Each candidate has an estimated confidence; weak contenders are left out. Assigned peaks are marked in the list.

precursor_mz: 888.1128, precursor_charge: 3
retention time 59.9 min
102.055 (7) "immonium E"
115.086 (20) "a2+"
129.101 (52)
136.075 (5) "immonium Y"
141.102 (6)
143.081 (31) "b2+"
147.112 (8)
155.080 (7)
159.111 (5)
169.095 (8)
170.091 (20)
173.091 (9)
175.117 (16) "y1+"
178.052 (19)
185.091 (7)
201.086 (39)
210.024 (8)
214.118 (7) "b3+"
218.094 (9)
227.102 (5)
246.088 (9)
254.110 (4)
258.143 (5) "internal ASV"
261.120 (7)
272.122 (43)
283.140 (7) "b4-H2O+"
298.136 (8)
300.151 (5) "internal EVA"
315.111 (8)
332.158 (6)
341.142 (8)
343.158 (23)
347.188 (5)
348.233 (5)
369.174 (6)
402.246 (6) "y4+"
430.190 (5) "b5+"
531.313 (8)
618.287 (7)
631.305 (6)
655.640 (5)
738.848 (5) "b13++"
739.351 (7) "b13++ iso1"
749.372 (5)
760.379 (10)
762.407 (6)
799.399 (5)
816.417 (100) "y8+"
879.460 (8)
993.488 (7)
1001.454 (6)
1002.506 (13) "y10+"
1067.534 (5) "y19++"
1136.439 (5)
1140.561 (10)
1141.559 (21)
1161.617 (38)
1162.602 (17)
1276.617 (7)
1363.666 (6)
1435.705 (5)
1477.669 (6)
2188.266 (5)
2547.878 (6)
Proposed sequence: AAASEVEQYERIELASVPSTEVAGR
Match confidence: 90%
PTMs: none
Molecular formula: C113H184N32O42
Share of listed intensity explained: 31%
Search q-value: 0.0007
From protein: histidine kinase (cvnA1, O86525)
Protein positions: 577-601
Observed mass: 2661.317 Da

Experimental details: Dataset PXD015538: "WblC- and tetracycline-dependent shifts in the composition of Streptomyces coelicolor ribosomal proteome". Material from Streptomyces coelicolor A3(2) was analysed. The study tests whether the antibiotic-responsive transcription factor WblC (WhiB7) changes the protein composition of ribosomes during tetracycline stress in Streptomyces coelicolor. 70S ribosome fractions from untreated wild type, tetracycline-treated wild type and tetracycline-treated ΔwblC cells were compared by label-free quantitative proteomics. Sample details: strain: A3(2); material: 70S ribosome fraction; genotype: wild type; treatment: untreated. The digestion used trypsin. Setup: Q Exactive, HCD.